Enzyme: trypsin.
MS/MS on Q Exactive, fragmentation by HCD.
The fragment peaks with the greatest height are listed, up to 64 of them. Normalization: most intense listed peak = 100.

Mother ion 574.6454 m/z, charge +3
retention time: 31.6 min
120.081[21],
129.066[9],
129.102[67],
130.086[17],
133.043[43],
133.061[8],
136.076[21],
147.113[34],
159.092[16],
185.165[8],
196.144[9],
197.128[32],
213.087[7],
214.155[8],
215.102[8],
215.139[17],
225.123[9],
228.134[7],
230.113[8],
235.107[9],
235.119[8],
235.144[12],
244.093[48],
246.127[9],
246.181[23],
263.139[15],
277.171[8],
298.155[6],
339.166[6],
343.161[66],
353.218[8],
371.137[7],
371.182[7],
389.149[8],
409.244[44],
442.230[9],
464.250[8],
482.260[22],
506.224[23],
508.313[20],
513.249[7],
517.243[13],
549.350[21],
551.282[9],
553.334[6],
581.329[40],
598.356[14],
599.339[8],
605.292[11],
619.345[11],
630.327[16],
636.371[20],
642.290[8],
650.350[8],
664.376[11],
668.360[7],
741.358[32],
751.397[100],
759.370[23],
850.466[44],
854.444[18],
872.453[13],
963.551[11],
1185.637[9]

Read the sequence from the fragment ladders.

A precursor at m/z 574.6454 with charge 3+ means a neutral mass of 1720.914 Da.

y fragments, read from the C-terminus, starting with one water and one proton (19.018):
y1 147.113: +128.095 = K
y2 246.181: +99.068 = V
y3 409.244: +163.063 = Y
y4 508.313: +99.069 = V
y5 636.371: +128.058 = Q
y6 751.397: +115.026 = D
y7 850.466: +99.069 = V
y8 963.551: +113.085 = L/I
Delta mass, final y ion to intact peptide (MH+): 758.37 = an unread stretch

We read the b series from the N-terminus, starting from a proton (1.007):
b(n) 599.339: +598.332 = an unread stretch
b(n) 759.370: +160.031 = C(+57.02)
b(n) 872.453: +113.083 = L/I

That gives [598.332 Da]C(cam)LVDQVYVK; these steps do not settle the rest. I and L are not distinguished.

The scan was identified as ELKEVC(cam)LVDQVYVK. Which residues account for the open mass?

598.332 = ELKEV (calculated 598.333)
The whole peptide comes to 1720.907 Da, against 1720.914 measured.

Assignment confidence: 0.99
Assignments:
129.102	y1-18
130.086	y1-17
133.043	imm C(cam)
136.076	imm Y
147.113	y1
215.102	internal VD
215.139	a2
225.123	b2-18
228.134	internal QV
235.144	internal VY-28
244.093	internal DQ
246.181	y2
263.139	internal VY
343.161	internal VDQ
353.218	b3-18
371.137	internal EVC(cam)-18
371.182	b6-18^2+
389.149	internal EVC(cam)
409.244	y3
442.230	internal VDQV
482.260	b4-18
506.224	internal DQVY
508.313	y4
517.243	internal KEVC(cam)
581.329	b5-18
599.339	b5
619.345	y5-17
636.371	y5
741.358	b6-18
751.397	y6
759.370	b6
850.466	y7
854.444	b7-18
872.453	b7
963.551	y8